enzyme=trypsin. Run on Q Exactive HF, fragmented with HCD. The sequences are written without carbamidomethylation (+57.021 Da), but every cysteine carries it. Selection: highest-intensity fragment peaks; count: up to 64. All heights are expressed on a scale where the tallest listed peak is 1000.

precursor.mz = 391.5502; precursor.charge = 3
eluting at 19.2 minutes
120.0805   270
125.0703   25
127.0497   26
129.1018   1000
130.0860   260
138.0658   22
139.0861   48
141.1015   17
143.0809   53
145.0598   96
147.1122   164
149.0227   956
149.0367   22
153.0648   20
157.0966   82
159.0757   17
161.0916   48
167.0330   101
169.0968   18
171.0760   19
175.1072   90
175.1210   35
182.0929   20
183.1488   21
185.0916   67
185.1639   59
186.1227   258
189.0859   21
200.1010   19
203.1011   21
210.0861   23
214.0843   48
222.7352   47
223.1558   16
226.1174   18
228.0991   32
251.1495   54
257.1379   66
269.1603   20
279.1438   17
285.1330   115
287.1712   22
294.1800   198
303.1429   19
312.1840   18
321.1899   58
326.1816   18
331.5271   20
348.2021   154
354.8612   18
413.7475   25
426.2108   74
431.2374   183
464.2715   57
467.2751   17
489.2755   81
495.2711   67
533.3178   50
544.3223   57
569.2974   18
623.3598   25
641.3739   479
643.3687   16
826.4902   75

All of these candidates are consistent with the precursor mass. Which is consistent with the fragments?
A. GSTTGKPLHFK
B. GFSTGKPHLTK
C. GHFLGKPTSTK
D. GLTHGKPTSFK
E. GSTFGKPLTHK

It's A: GSTTGKPLHFK.

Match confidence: firm
Peaks accounted for: 120.08 = imm F, 127.05 = b2-H2O, 129.10 = y1-H2O, 130.09 = y1-NH3, 145.06 = b2, 147.11 = y1, 228.10 = b3-H2O, 269.16 = internal TGK-H2O, 287.17 = internal TGK, 294.18 = y2, 321.19 = y5²⁺, 348.20 = internal PLH, 413.75 = y7²⁺, 431.24 = y3, 464.27 = y8²⁺, 495.27 = internal PLHF, 544.32 = y4, 641.37 = y5, 826.49 = y7